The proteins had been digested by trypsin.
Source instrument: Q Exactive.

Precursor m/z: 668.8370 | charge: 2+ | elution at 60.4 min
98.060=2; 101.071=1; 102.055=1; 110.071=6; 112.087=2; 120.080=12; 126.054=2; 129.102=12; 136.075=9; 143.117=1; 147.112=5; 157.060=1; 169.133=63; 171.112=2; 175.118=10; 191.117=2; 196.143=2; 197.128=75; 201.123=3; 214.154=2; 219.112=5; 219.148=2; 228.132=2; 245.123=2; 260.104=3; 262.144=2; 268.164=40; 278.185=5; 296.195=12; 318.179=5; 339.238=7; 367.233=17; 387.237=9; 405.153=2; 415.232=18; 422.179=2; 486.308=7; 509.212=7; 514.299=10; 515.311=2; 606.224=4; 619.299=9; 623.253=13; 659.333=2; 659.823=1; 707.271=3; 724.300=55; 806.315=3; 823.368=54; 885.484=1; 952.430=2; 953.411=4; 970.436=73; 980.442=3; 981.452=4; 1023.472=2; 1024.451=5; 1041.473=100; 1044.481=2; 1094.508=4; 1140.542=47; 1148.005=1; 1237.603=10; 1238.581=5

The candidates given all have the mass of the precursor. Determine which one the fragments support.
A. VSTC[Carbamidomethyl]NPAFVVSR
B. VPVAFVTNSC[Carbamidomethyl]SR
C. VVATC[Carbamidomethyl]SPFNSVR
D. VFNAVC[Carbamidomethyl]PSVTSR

The answer is B, VPVAFVTNSC[Carbamidomethyl]SR. Compare the matched b and y ions: 3 for A, 15 for B, 3 for C and 3 for D.

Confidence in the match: 99%
Matched peaks:
1041.473 y(9)
197.128 b(2)
970.436 y(8)
169.133 a(2)
724.300 y(6)
823.368 y(7)
1140.542 y(10)
268.164 int(PVA)
415.232 int(PVAF)
367.233 b(4)
623.253 y(5)
296.195 b(3)
120.080 immonium F
514.299 b(5)
175.118 y(1)
1237.603 y(11)
619.299 y(11) 2+
509.212 y(4)
339.238 a(4)
486.308 a(5)
219.112 int(AF)
1024.451 y(9)-NH3
278.185 b(3)-H2O
318.179 int(VAF)
606.224 y(5)-NH3
953.411 y(8)-NH3
707.271 y(6)-NH3
201.123 int(VT)
422.179 y(3)
191.117 int(AF-CO)
952.430 y(8)-H2O
171.112 int(VA)
1023.472 y(9)-H2O
112.087 immonium R-NH3
405.153 y(3)-NH3
245.123 y(2)-NH3
143.117 int(VA-CO)
659.823 p-H2O 2+